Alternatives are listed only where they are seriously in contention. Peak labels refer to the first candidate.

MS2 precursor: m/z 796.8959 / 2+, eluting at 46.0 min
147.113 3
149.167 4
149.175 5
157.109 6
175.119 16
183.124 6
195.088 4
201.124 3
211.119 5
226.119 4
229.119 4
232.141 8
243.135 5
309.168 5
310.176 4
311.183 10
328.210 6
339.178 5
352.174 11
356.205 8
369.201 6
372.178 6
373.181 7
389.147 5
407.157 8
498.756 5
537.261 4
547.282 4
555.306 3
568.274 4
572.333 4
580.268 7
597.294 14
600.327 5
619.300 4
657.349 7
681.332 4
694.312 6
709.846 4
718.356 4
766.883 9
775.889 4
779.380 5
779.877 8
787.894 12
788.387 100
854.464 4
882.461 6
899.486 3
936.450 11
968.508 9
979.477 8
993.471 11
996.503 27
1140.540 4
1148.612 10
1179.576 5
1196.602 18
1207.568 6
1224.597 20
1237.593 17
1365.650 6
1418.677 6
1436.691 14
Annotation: 175.12 is y1, 232.14 is y2, 369.20 is y3, 597.29 is y5, 936.45 is y9, 993.47 is y10, 1140.54 is y11, 1237.59 is y12, 619.30 is y12++, 1365.65 is y14, 1436.69 is y15, 356.21 is b4, 600.33 is b6, 657.35 is b7, 882.46 is b10, 996.50 is b11, 498.76 is b11++, 547.28 is b12++, 1224.60 is b13, 681.33 is b14++, 1418.68 is b15, 709.85 is b15++, 157.11 is y1-H2O, 352.17 is y3-NH3, 580.27 is y5-NH3, 694.31 is y6-NH3, 211.12 is b2-NH3, 339.18 is b4-NH3, 979.48 is b11-NH3, 1207.57 is b13-NH3, 328.21 is a4, 572.33 is a6, 854.46 is a10, 968.51 is a11, 1196.60 is a13, 787.89 is parent-H2O++, 788.39 is parent-NH3++, 195.09 is internal HG, 226.12 is internal GAP
Proposed sequence: RAGAPFGPGANPMHGR
Certainty: 0.99
Mods: none
Formula: C68H105N25O18S
Monoisotopic mass: 1591.7790 Da
Precursor mass error: -1.1 ppm
Matched intensity: 76%
Backbone bonds with an ion: 12 of 15
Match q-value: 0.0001
Neutral mass: 1591.777 Da

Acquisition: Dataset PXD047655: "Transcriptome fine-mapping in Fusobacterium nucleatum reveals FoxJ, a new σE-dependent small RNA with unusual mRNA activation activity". Sample source (organism): Fusobacterium nucleatum subsp. nucleatum ATCC 23726. Sample conditions: strain: ATCC 23726; material: cells; genome: NZ_CP028109.1. The digesting enzyme was trypsin. Run on Orbitrap Fusion, fragmented with HCD.